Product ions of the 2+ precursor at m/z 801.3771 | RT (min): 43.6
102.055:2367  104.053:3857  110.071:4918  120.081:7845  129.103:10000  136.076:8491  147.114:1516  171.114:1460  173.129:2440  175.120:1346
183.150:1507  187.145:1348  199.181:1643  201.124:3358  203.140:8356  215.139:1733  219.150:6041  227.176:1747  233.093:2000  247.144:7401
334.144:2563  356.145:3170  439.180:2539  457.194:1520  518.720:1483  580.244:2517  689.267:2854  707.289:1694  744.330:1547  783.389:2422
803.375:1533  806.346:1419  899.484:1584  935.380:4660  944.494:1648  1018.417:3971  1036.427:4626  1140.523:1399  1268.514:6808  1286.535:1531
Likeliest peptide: VFMDSPEETYSLLA
Posterior probability: 0.99
Modifications: none
Formula: C72H108N14O25S
Calculated mass: 1600.7331 Da
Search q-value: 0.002
Protein: Fructose-1,6-bisphosphate aldolase/phosphatase (fbp, Q6M0F4)
Labelled peaks: 136.076 -> imm Y | 203.140 -> y2 | 120.081 -> imm F | 247.144 -> b2 | 1268.514 -> b11-H2O | 219.150 -> a2 | 935.380 -> b8 | 1036.427 -> b9 | 1018.417 -> b9-H2O | 104.053 -> imm M | 201.124 -> int(SL) | 356.145 -> int(PEE) | 580.244 -> b5 | 173.129 -> int(SL-CO) | 102.055 -> imm E | 227.176 -> int(LL) | 707.289 -> int(PEETYS) | 199.181 -> int(LL-CO) | 1286.535 -> b11 | 457.194 -> int(PEET) | 806.346 -> b7

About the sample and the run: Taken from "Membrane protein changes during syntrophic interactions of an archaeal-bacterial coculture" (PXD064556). Species listed for the study: Nitratidesulfovibrio vulgaris str. Hildenborough and Methanococcus maripaludis S2. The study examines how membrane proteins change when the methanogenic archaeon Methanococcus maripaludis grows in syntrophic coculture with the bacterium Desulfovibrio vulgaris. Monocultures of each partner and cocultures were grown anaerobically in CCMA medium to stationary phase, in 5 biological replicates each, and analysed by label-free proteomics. The sample: treatment: monoculture; material: whole cells; medium: CCMA medium, anaerobic, 37 °C; time: stationary phase. Protein cleavage by trypsin. Precursors were fragmented using HCD; instrument: Orbitrap Exploris 480.